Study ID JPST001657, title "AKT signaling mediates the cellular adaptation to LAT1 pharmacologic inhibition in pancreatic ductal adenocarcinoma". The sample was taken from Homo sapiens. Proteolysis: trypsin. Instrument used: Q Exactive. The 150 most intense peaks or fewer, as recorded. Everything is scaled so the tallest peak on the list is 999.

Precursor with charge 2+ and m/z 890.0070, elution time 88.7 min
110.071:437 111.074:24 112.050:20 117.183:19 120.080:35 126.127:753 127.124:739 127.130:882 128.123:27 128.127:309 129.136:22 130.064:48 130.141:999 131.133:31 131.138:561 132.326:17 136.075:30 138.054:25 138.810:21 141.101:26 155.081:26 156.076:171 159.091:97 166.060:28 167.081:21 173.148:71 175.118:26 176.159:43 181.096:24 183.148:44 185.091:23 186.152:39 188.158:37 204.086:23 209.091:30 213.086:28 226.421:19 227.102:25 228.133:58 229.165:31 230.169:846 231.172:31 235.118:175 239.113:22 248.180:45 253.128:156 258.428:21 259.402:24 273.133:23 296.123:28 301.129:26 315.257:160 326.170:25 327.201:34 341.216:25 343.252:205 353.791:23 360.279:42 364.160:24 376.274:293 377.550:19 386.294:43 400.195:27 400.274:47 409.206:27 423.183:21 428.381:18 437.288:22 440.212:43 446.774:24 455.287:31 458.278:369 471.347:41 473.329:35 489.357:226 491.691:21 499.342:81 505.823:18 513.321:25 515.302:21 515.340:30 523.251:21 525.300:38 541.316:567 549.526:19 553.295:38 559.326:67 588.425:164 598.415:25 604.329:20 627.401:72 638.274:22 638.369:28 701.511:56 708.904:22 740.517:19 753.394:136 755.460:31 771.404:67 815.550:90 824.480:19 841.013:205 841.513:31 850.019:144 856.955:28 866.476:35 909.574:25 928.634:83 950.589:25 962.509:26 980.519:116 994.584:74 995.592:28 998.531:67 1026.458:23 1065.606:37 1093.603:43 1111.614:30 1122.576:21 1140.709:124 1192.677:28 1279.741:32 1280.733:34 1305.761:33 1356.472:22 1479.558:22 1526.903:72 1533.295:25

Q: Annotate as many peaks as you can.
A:
- 126.127: reporter
- 127.124: reporter
- 127.130: reporter
- 128.123: reporter
- 128.127: reporter
- 129.136: reporter
- 130.141: reporter
- 131.133: reporter
- 131.138: reporter
- 230.169: intact tag
- 231.172: intact tag iso1
- 315.257: a1
- 326.170: internal PDI
- 327.201: internal NIV
- 341.216: internal INI
- 343.252: b1
- 376.274: y1
- 440.212: internal PDIN
- 458.278: b2
- 471.347: y2-H2O
- 489.357: y2
- 541.316: b3-H3PO4
- 553.295: internal PDINI
- 588.425: y3
- 638.369: b4-H3PO4
- 701.511: y4
- 753.394: b5-H3PO4
- 815.550: y5
- 841.013: parent-H3PO4²⁺
- 841.513: parent-H3PO4²⁺ iso1
- 866.476: b6-H3PO4
- 928.634: y6
- 980.519: b7-H3PO4
- 1093.603: b8-H3PO4
- 1140.709: y8
- 1192.677: b9-H3PO4
- 1305.761: b10-H3PO4

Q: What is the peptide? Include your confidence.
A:
1. [+229.1629]-LDT[+79.9663]PDINIVLK[+229.1629] - 99%

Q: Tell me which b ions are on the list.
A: b1 and b2.

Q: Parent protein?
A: NK-tumor recognition protein (NKTR, P30414), residues 1153 to 1163.

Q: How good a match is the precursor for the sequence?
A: The calculated m/z equals 890.0071; accordingly, the error equals -0.1 ppm.